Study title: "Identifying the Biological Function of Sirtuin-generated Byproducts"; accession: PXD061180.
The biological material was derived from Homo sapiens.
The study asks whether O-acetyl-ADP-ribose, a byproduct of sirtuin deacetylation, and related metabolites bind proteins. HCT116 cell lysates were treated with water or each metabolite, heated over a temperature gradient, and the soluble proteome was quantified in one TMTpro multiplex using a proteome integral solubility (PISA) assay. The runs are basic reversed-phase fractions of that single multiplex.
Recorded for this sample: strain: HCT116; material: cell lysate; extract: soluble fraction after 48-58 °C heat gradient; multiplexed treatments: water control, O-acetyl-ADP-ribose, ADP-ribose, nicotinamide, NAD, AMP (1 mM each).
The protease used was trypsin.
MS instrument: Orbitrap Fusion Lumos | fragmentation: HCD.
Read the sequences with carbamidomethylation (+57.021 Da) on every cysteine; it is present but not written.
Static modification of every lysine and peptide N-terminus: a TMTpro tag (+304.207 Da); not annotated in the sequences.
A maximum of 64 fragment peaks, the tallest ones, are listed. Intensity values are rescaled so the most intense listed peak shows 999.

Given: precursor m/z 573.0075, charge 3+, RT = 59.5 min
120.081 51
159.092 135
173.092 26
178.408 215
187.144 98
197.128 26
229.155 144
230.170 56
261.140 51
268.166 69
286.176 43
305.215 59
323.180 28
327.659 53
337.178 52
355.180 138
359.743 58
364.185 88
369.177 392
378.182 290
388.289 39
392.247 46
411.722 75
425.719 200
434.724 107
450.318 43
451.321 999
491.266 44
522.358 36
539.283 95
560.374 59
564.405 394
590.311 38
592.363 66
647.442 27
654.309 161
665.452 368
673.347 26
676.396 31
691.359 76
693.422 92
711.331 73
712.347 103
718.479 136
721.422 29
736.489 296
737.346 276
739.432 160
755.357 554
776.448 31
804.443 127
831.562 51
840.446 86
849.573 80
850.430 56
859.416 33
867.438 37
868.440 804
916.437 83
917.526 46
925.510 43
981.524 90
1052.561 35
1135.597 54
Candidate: SM(ox)DTLLATLK
Probability correct: 99%
Mods: oxidation on M2
Explained intensity: 61%
Backbone bonds with an ion: 9 of 9
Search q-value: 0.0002
Protein: Copper transport protein ATOX1 (ATOX1, O00244)
Taxon: Homo sapiens
Assigned peaks: 173.092 (int(AT)); 268.166 (int(LAT-H2O)); 286.176 (int(LAT)); 305.215 (intact tag); 359.743 (y4-H2O^2+); 392.247 (b1); 451.321 (y1); 539.283 (b2); 564.405 (y2); 590.311 (b3-CH4SO); 647.442 (y3-H2O); 654.309 (b3); 665.452 (y3); 691.359 (b4-CH4SO); 718.479 (y4-H2O); 736.489 (y4); 737.346 (b4-H2O); 755.357 (b4); 804.443 (b5-CH4SO); 831.562 (y5-H2O); 840.446 (a5); 849.573 (y5); 850.430 (b5-H2O); 868.440 (b5); 917.526 (b6-CH4SO); 981.524 (b6); 1052.561 (b7); 1135.597 (b8-H2O)